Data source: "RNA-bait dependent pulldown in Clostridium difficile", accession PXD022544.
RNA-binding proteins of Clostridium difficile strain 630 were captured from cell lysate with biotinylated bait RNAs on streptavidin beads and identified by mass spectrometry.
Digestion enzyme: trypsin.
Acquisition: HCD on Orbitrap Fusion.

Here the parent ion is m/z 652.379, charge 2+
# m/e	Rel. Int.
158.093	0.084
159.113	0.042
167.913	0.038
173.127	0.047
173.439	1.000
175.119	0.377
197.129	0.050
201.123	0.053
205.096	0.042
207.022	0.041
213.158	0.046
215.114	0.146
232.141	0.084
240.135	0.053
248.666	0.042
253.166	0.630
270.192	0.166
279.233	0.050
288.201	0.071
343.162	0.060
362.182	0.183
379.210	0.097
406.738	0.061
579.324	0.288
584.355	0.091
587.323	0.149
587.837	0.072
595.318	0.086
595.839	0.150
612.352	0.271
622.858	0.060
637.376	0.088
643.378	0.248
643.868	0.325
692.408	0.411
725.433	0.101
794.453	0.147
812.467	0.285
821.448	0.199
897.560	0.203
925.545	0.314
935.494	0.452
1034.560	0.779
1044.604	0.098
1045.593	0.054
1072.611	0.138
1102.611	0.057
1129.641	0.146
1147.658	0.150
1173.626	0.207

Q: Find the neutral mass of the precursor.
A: Taking the proton mass 1.00728 off the m/z and then multiplying by 2 gives 1302.743 Da.

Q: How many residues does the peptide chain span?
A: Residue count: 11.

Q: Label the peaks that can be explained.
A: 175.119 is y1 +R, 232.141 is y2 +G, 379.210 is y3 +F, 579.324 is y5 +SL, 692.408 is y6 +I, 821.448 is y7 +E, 935.494 is y8 +N, 1034.560 is y9 +V, 595.839 is y10++ +R, 270.192 is b2 +IR, 612.352 is b5 +VNE, 725.433 is b6 +I, 812.467 is b7 +S, 406.738 is b7++, 925.545 is b8 +L, 1072.611 is b9 +F, 1129.641 is b10 +G, 158.093 is y1-NH3, 215.114 is y2-NH3, 362.182 is y3-NH3, 1173.626 is y10-NH3, 587.323 is y10-NH3++, 253.166 is b2-NH3, 595.318 is b5-NH3, 794.453 is b7-H2O, 584.355 is a5, 643.378 is parent-H2O++, 643.868 is parent-NH3++, 173.127 is int IS-CO, 201.123 is int IS, 205.096 is int FG, 343.162 is int VNE

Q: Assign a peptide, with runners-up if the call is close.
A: IRVNEISLFGR 0.99

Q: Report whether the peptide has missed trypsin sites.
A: 1, after R2.